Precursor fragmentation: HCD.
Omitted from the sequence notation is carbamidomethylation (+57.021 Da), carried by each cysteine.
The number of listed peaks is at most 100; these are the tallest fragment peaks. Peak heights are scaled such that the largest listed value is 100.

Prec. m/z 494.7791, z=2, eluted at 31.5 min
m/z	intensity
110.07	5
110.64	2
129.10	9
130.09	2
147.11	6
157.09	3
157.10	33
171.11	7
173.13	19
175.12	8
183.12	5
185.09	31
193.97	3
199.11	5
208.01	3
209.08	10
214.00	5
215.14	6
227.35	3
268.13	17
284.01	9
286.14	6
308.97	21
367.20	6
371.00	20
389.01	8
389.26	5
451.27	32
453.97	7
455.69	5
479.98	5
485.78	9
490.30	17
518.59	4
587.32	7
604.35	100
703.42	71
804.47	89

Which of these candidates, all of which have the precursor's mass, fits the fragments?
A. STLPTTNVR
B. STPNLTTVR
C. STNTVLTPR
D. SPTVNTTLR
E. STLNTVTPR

Result: D, SPTVNTTLR. How many b and y ions match? 2 for A, 4 for B, 2 for C, 9 for D and 2 for E.

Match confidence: confident, 99%
Annotated peaks: y_1 +R 175.12; y_3 +TL 389.26; y_4 +T 490.30; y_5 +N 604.35; y_6 +V 703.42; y_7 +T 804.47; y_8++ +P 451.27; b_2 +SP 185.09; b_3 +T 286.14; y_5-NH3 587.32; b_3-H2O 268.13; b_4-H2O 367.20; a_2 157.10; precursor-H2O++ 485.78; internal PT-CO 171.11; internal PT 199.11; internal TL 215.14